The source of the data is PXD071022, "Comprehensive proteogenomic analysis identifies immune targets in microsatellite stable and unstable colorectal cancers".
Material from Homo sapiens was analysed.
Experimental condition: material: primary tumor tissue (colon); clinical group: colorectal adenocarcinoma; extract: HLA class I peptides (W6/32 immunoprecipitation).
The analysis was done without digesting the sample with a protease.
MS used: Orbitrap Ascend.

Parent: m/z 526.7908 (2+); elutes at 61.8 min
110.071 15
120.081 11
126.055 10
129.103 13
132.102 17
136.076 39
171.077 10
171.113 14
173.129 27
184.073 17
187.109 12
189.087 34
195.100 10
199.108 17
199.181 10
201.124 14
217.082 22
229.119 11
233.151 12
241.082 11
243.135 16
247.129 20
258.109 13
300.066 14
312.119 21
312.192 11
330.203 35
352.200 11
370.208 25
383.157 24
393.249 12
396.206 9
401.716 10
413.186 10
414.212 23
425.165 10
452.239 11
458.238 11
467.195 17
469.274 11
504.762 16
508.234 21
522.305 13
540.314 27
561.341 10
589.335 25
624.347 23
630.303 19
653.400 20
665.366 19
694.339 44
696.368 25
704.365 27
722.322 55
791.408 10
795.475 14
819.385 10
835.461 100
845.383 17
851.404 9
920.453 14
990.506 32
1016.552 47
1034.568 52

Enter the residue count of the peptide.
10 residues in total.

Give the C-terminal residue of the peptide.
That is leucine or isoleucine (L/I).

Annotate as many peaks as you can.
132.102 is y1 +L, 233.151 is y2 +T, 370.208 is y3 +H, 469.274 is y4 +V, 540.314 is y5 +A, 653.400 is y6 +L, 795.475 is y8 +AA, 258.109 is b2 +QE, 352.200 is y3-H2O, 522.305 is y5-H2O, 241.082 is b2-NH3, 312.119 is b3-NH3, 383.157 is b4-NH3, 665.366 is b7-H2O, 401.716 is b8-H2O^2+, 452.239 is b9-H2O^2+, 110.071 is immonium H

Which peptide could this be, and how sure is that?
QEAALAVHTL [firm, 99%]

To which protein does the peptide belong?
Copper-transporting ATPase 2 (ATP7B, P35670), residues 1200 to 1209.

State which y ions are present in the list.
y1, y2, y3, y4, y5, y6 and y8.